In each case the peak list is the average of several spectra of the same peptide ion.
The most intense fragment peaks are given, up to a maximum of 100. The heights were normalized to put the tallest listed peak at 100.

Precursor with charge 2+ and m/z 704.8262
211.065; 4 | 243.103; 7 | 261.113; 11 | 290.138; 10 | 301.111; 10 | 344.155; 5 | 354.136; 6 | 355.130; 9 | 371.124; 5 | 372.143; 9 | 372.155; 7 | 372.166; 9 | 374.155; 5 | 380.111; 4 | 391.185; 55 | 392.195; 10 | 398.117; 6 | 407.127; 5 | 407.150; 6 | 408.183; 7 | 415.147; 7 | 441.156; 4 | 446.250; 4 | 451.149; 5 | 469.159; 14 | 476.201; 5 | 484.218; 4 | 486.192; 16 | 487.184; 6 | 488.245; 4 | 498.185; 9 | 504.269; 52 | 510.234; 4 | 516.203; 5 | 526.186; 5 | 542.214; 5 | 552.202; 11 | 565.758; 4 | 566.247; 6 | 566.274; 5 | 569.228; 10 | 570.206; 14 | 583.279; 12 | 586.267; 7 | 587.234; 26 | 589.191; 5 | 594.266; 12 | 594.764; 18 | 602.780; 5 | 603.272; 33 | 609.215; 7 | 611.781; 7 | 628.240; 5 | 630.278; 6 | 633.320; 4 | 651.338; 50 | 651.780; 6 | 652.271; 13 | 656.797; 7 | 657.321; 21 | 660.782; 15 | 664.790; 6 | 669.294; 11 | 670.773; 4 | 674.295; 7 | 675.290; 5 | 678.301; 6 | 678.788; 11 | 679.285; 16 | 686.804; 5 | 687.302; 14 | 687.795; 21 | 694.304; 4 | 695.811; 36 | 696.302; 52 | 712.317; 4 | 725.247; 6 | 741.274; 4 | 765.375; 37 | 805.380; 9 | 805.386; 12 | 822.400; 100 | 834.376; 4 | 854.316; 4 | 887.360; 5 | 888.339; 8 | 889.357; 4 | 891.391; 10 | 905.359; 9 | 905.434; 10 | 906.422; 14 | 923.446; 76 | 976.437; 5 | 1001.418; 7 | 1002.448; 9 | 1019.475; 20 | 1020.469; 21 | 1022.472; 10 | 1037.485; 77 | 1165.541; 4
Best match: ADGQNTGNFLTDR 99%
Modifications: none | Chemical formula: C57H89N19O23 | Theoretical neutral mass: 1407.6379 Da | Share of listed intensity explained: 68% | Order not fixed by the main ion series: D12-R13
Assigned peaks:
int QN	243.103
y(2)	290.138
int DGQ	301.111
a(4)	344.155
b(4)-H2O	354.136
b(4)	372.155
y(3)-NH3	374.155
y(3)	391.185
y(3) isotope	392.195
int DGQN	415.147
b(5)-NH3	469.159
b(5)	486.192
y(4)	504.269
y(9)-H2O++	510.234
b(6)-H2O	569.228
b(6)-NH3	570.206
y(10)++	583.279
b(6)	587.234
y(11)-H2O++	602.780
y(11)-NH3++	603.272
y(11)++	611.781
y(5)-H2O	633.320
y(5)	651.338
y(12)-NH3++	660.782
y(12)++	669.294
precursor-H2O++	695.811
precursor-NH3++	696.302
b(8)-NH3	741.274
y(6)	765.375
y(7)-NH3	805.386
y(7)	822.400
b(9)-H2O	887.360
b(9)-NH3	888.339
b(9)-NH3 isotope	889.357
b(9)	905.359
y(8)-H2O	905.434
y(8)-NH3	906.422
y(8)	923.446
b(10)-NH3	1001.418
y(9)-H2O	1019.475
y(9)-NH3	1020.469
y(9)	1037.485
y(10)	1165.541

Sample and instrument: Sample organism: Zea mays. Fragmentation method: CID.